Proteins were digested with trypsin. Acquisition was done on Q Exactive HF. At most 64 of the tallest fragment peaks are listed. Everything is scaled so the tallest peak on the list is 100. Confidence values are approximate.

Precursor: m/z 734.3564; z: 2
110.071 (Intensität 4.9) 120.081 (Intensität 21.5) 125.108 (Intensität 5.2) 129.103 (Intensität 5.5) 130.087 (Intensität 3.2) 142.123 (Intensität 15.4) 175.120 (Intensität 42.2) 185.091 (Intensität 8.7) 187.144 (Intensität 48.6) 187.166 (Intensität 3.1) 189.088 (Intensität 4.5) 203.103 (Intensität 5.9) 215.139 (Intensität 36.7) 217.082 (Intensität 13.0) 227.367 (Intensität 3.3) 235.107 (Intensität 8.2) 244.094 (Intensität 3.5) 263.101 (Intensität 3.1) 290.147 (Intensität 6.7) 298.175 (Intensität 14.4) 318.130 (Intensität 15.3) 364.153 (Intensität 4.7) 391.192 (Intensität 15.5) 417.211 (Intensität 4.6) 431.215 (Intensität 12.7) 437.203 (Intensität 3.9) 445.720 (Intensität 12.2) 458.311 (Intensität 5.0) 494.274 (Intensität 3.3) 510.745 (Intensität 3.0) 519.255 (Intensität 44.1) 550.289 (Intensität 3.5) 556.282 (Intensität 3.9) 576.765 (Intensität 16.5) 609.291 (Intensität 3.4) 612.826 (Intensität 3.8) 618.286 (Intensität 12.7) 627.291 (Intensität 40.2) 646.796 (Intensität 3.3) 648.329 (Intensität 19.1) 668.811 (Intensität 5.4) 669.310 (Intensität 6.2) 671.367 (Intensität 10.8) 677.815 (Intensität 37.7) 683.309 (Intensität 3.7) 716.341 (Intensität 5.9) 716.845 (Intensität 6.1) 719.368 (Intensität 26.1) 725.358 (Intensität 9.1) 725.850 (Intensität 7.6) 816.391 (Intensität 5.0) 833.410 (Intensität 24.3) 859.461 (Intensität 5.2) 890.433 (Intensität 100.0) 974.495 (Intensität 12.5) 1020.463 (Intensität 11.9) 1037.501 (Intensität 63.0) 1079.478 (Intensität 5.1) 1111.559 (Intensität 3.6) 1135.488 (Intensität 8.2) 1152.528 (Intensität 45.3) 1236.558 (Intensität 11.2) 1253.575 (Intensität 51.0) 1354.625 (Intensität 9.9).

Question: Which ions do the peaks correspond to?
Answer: 175.120 = y1, 290.147 = y2, 391.192 = y3, 648.329 = y5, 719.368 = y6, 833.410 = y7, 417.211 = y7^2, 890.433 = y8, 445.720 = y8^2, 1037.501 = y9, 519.255 = y9^2, 1152.528 = y10, 576.765 = y10^2, 1253.575 = y11, 627.291 = y11^2, 1354.625 = y12, 677.815 = y12^2, 215.139 = b2, 431.215 = b4, 816.391 = y7-NH3, 437.203 = y8-NH3^2, 510.745 = y9-NH3^2, 1236.558 = y11-NH3, 618.286 = y11-H2O^2, 668.811 = y12-H2O^2, 298.175 = b3-H2O, 187.144 = a2, 725.358 = precursor-H2O^2, 725.850 = precursor-NH3^2, 185.091 = internal TT-H2O, 189.088 = internal TD-CO, 203.103 = internal TT, 217.082 = internal TD, 235.107 = internal DF-CO, 263.101 = internal DF, 318.130 = internal TTD, 364.153 = internal TDF, 120.081 = immonium F, 669.310 = y12-H2O^2 13C

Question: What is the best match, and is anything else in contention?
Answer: LTTDFGNAEKTDR
Estimated confidence: 0.99
Also possible: none

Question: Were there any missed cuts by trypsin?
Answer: Cleavage did not occur after K10; the total is 1.